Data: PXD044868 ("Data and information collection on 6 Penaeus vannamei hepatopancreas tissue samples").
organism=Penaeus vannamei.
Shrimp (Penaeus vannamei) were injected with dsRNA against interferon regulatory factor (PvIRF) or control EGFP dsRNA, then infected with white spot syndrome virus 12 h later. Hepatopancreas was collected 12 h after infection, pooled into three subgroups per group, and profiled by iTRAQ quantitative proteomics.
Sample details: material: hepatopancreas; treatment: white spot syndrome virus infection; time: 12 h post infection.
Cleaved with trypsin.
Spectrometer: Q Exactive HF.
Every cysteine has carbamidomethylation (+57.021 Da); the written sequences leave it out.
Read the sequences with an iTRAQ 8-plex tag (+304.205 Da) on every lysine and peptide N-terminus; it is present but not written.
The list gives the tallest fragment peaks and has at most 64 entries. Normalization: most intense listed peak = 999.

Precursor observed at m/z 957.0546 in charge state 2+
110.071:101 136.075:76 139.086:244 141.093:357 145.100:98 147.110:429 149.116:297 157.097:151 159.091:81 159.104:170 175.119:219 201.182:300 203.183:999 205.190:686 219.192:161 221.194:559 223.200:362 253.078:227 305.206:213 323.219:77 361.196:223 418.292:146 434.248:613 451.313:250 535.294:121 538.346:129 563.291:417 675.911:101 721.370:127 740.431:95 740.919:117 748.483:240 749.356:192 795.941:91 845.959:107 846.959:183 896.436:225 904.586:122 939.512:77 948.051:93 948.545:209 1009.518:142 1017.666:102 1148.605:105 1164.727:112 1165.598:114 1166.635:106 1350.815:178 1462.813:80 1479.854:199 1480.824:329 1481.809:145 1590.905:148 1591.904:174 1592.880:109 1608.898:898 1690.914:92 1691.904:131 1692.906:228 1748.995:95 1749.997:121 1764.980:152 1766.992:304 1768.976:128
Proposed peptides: {"EEWFLRPLSK": "99%"}
Modifications: only the fixed ones
Formula: C76[13C]14H141N21[15N]2O22
Precursor error: -4.5 ppm
Intensity explained: 27%
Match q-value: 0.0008
Neutral mass: 1912.095 Da
Residues whose order the peaks leave open: P7-L8
Peak annotations: 434.248 = b1, 563.291 = b2, 451.313 = y1, 748.483 = y4, 896.436 = b4, 948.545 = precursor-NH3++, 1479.854 = y9, 1350.815 = y8, 1009.518 = b5, 538.346 = y2, 721.370 = a3, 904.586 = y5, 535.294 = a2, 1164.727 = y7, 1148.605 = b6-NH3, 1017.666 = y6, 675.911 = y8++, 740.431 = y9++, 948.051 = precursor-H2O++, 159.091 = Imm-W, 1462.813 = b9